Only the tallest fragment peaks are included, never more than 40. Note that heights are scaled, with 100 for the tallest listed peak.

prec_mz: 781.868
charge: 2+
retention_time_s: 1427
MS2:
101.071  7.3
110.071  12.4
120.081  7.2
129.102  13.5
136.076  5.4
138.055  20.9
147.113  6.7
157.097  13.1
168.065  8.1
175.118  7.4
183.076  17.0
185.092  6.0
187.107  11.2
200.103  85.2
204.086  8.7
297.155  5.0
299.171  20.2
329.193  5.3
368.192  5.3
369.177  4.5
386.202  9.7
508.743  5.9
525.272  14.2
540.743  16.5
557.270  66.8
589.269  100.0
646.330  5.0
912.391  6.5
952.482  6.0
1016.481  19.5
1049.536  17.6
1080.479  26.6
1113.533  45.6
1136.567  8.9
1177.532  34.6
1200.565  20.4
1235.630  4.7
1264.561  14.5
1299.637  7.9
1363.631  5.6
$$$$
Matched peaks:
m/z 175.118: y1
m/z 912.391: y7
m/z 1080.479: y9
m/z 540.743: y9++
m/z 1177.532: y10
m/z 589.269: y10++
m/z 1264.561: y11
m/z 1363.631: y12
m/z 200.103: b2
m/z 299.171: b3
m/z 386.202: b4
m/z 646.330: y5-CH4SO
m/z 1016.481: y9-CH4SO
m/z 508.743: y9-CH4SO++
m/z 1113.533: y10-CH4SO
m/z 557.270: y10-CH4SO++
m/z 1200.565: y11-CH4SO
m/z 1299.637: y12-CH4SO
m/z 183.076: b2-NH3
m/z 368.192: b4-H2O
m/z 369.177: b4-NH3
m/z 157.097: SP-CO internal
m/z 185.092: SP internal
m/z 187.107: VS internal
m/z 101.071: Q immonium
Proposed peptide: AQVSPPASDM[+15.9949]LQM[+15.9949]R (0.99)
Modified residues: oxidation on M10 and oxidation on M13
Calculated monoisotopic mass: 1561.7229 Da
Explained intensity: 80%
Bonds covered: 6 of 13
Source protein: Peptidase inhibitor 16 (Pi16, Q9ET66)
Location: 47-60
Organism: Mus musculus
Precursor neutral mass: 1561.721 Da

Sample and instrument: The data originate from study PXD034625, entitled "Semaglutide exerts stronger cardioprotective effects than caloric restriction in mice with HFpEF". Material from Mus musculus was analysed. Recorded for this sample: material: blood plasma. Enzyme: trypsin. Fragmentation method: HCD.